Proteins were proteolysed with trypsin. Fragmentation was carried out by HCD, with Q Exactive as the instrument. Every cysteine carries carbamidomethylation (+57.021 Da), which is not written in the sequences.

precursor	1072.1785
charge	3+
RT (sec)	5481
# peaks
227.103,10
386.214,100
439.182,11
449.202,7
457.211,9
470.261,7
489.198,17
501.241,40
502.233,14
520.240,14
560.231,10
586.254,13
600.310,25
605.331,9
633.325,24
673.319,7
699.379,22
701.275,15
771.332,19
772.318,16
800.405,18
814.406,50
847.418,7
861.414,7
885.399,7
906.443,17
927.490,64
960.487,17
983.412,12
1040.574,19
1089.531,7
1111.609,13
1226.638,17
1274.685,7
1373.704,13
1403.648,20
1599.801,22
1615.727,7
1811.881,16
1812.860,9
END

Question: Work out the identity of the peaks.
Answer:
int PE: 227.103
y3: 386.214
int PDPE: 439.182
int LGYD: 449.202
int DLPM: 457.211
int MVEE: 489.198
y4: 501.241
b5-H2O: 502.233
b5: 520.240
int PEFDA: 560.231
int PMVEE: 586.254
y5: 600.310
a6: 605.331
b6: 633.325
int PEFDAI: 673.319
y6: 699.379
int PDPEFD: 701.275
y14++: 800.405
y7: 814.406
b8: 861.414
y16++: 906.443
y8: 927.490
b9: 960.487
y9: 1040.574
b10: 1089.531
y10: 1111.609
y11: 1226.638
y12: 1373.704
b13: 1403.648
y14: 1599.801
b15: 1615.727
y16: 1811.881

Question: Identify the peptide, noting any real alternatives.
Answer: ALGYDLPMVEEGQPDPEFDAILDVVDPNR
Probability: 0.99
Alternative assignments: -

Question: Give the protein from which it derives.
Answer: Spectrin alpha chain (PSYICH_LOCUS6512, A0A9P0G8J2), residues 2296 to 2324.

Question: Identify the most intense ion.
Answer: Ion y3 is the peak at m/z 386.214: the last 3 residues (PNR), charge 1+.

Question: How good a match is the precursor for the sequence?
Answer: Using the theoretical m/z of 1072.1798, one obtains an error of -1.2 ppm.